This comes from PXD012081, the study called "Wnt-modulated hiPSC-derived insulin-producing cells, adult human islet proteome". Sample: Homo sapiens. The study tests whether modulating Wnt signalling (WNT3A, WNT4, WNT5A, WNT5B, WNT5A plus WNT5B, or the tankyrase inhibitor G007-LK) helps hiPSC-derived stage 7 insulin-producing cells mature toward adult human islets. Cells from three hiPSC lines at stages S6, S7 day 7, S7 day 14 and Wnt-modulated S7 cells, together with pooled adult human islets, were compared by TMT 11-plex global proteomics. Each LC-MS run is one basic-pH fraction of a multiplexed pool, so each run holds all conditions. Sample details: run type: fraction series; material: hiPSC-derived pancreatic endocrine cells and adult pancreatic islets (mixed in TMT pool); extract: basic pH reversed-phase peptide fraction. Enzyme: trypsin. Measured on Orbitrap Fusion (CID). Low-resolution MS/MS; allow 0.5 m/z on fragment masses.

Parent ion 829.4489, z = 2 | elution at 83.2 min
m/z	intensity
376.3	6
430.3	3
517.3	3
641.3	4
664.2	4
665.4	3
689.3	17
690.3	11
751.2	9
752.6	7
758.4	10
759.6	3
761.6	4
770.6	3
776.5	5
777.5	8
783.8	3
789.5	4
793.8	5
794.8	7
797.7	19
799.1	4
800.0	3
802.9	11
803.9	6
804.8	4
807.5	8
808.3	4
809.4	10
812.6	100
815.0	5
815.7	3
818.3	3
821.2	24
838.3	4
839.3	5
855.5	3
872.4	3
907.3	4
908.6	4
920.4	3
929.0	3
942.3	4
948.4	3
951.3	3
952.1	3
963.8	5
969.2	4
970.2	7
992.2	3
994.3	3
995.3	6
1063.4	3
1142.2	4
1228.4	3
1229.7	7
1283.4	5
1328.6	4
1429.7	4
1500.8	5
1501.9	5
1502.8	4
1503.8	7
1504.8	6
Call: [+229.1629]-TVSFSSMPSEK[+229.1629] (confidence 99%)
Calculated mass: 1656.8799 Da
Matched intensity: 10%
Protein: Inactive phospholipase C-like protein 1 (PLCL1, Q15111)
Species: Homo sapiens
Measured neutral mass: 1656.883 Da
Order not shown by the fragments: T1-V2, F4-S5, P8-E10
Fragment ions:
376.3	6	y_1
430.3	3	b_2
517.3	3	b_3
641.3	4	n/a
664.2	4	n/a
665.4	3	n/a
689.3	17	y_4
690.3	11	n/a
751.2	9	b_5
752.6	7	n/a
758.4	10	n/a
759.6	3	n/a
761.6	4	n/a
770.6	3	n/a
776.5	5	n/a
777.5	8	n/a
783.8	3	n/a
789.5	4	n/a
793.8	5	n/a
794.8	7	n/a
797.7	19	n/a
799.1	4	n/a
800.0	3	n/a
802.9	11	n/a
803.9	6	n/a
804.8	4	n/a
807.5	8	n/a
808.3	4	n/a
809.4	10	n/a
812.6	100	n/a
815.0	5	n/a
815.7	3	n/a
818.3	3	n/a
821.2	24	n/a
838.3	4	b_6
839.3	5	n/a
855.5	3	n/a
872.4	3	n/a
907.3	4	y_6
908.6	4	n/a
920.4	3	n/a
929.0	3	n/a
942.3	4	n/a
948.4	3	n/a
951.3	3	n/a
952.1	3	n/a
963.8	5	n/a
969.2	4	n/a
970.2	7	n/a
992.2	3	n/a
994.3	3	n/a
995.3	6	n/a
1063.4	3	n/a
1142.2	4	n/a
1228.4	3	n/a
1229.7	7	n/a
1283.4	5	n/a
1328.6	4	n/a
1429.7	4	n/a
1500.8	5	n/a
1501.9	5	n/a
1502.8	4	n/a
1503.8	7	n/a
1504.8	6	n/a